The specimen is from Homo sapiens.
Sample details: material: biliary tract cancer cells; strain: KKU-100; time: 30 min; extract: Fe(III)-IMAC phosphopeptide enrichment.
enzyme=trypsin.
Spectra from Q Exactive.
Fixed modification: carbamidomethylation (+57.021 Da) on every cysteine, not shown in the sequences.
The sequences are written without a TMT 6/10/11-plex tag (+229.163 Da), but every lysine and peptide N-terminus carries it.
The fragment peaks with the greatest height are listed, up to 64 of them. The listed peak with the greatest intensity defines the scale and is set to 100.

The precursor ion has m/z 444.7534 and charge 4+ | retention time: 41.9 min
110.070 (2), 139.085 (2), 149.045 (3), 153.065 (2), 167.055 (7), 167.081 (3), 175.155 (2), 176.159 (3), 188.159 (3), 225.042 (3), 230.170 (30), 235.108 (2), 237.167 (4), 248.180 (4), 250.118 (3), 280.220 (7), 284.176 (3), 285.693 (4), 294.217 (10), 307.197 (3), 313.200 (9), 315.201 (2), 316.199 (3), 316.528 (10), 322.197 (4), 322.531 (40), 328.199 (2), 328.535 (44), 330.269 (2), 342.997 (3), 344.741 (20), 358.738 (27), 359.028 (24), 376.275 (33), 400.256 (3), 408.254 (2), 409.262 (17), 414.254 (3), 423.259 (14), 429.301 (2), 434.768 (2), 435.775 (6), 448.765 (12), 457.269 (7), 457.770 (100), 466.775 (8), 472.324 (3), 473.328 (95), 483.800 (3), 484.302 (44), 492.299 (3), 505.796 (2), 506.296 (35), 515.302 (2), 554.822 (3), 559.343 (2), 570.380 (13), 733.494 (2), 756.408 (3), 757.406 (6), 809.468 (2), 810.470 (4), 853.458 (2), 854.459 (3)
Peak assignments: 230.170: tag ion; 237.167: y2++; 285.693: y3++; 294.217: b1++; 358.738: b2++; 376.275: y1+; 414.254: b3-H2O++; 423.259: b3++; 457.770: b4-H3PO4++; 473.328: y2+; 506.296: b5-H3PO4++; 554.822: b6-H3PO4++; 570.380: y3+
Best candidate: KEES(ph)PPPPK
Confidence: confident, 99%
Modifications: phosphorylation on S4 | Chemical formula: C69[13C]12H134N14[15N]3O24P | Error: +0.3 ppm | Bonds covered: 6 of 8 | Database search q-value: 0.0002 | Source protein: RNA-binding protein 6 (RBM6, P78332) | Position in protein: 888-896 | Species: Homo sapiens | Residues whose order the peaks leave open: S4-P6